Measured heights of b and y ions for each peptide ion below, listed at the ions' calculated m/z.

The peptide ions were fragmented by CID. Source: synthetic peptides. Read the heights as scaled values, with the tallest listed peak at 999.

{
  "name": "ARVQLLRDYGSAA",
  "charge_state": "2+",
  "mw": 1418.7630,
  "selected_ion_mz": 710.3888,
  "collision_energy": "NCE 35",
  "mzs": [228.15,327.21,419.27,455.27,468.21,476.79,558.32,568.36,586.83,596.82,630.35,665.86,674.87,681.44,739.34,837.54,852.42,952.57,965.51,1093.56,1192.63],
  "intensities": [40,20,90,50,60,999,30,70,80,30,110,400,629,140,50,20,70,40,80,50,150],
  "annotation": ["b2","b3","b7^2","b4","y5","b8^2","b9^2","b5","b10^2","y11^2","b11^2","b12^2","y12^2","b6","y7","b7","y8","b8","y9","y10","y11"]
}

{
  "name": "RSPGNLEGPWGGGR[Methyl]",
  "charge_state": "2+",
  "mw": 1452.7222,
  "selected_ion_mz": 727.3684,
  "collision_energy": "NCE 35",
  "mzs": [244.14,246.16,303.18,341.19,360.20,398.21,406.21,415.20,454.73,471.74,512.26,528.76,546.28,547.77,557.28,576.28,604.79,605.80,625.34,643.33,649.32,700.35,754.38,811.41,829.40,908.46,942.48,1056.52,1094.54,1151.56,1208.58,1210.60,1265.60,1297.63],
  "intensities": [70,10,30,20,40,40,10,10,20,30,70,20,60,30,20,30,20,110,140,130,80,999,599,140,80,20,60,50,100,60,50,350,200,220],
  "annotation": ["b2","y2","y3","b3","y4","b4","b8^2","y8^2","b9^2","y9^2","b5","y10^2","y5","b10^2","y11^2","b11^2","b12^2","y12^2","b6","y6","y13^2","y7","b7","b8","y8","b9","y9","y10","b10","b11","b12","y12","b13","y13"]
}

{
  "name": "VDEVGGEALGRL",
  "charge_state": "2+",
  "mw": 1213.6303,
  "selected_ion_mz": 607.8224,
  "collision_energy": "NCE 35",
  "mzs": [215.10,288.20,344.15,345.22,386.72,436.25,443.21,458.31,500.24,529.35,542.28,557.26,558.29,658.39,686.30,715.41,757.34,772.43,870.42,871.50,927.44,1000.54,1083.54,1115.57],
  "intensities": [80,40,250,380,10,20,170,170,110,260,999,40,70,60,100,210,110,709,220,380,30,50,10,10],
  "annotation": ["b2","y2","b3","y3","y8^2","y9^2","b4","y4","b5","y5","b11^2","b6","y11^2","y6","b7","y7","b8","y8","b9","y9","b10","y10","b11","y11"]
}

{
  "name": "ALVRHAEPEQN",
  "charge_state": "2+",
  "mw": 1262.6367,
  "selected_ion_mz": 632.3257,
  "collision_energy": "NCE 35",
  "mzs": [261.12,390.16,440.30,487.21,490.73,502.27,540.27,566.30,577.36,596.81,616.26,648.39,687.29,777.44,824.35,980.45,1003.53,1079.52,1131.59],
  "intensities": [40,10,50,559,20,50,50,609,50,20,70,130,20,999,30,30,110,10,10],
  "annotation": ["y2","y3","b4","y4","y8^2","b9^2","y9^2","b10^2","b5","y10^2","y5","b6","y6","b7","y7","y8","b9","y9","b10"]
}

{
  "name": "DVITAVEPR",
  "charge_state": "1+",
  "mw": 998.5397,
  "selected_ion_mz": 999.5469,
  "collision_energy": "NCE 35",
  "mzs": [401.21,500.27,571.32,599.34,672.37,728.38,785.45,884.52],
  "intensities": [30,60,50,60,20,40,40,999],
  "annotation": ["y3","b5","y5","b6","y6","b7","y7","y8"]
}

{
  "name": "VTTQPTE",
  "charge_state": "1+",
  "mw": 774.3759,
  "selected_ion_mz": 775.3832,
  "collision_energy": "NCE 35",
  "mzs": [249.11,346.16,430.23,474.22,527.28,575.27,628.33,676.31],
  "intensities": [50,999,519,120,60,160,260,30],
  "annotation": ["y2","y3","b4","y4","b5","y5","b6","y6"]
}

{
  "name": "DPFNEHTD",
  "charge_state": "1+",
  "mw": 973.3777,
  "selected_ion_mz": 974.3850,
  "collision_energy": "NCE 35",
  "mzs": [372.15,603.24,615.24,740.30,762.31,841.35,859.36],
  "intensities": [30,40,30,80,90,270,999],
  "annotation": ["y3","b5","y5","b6","y6","b7","y7"]
}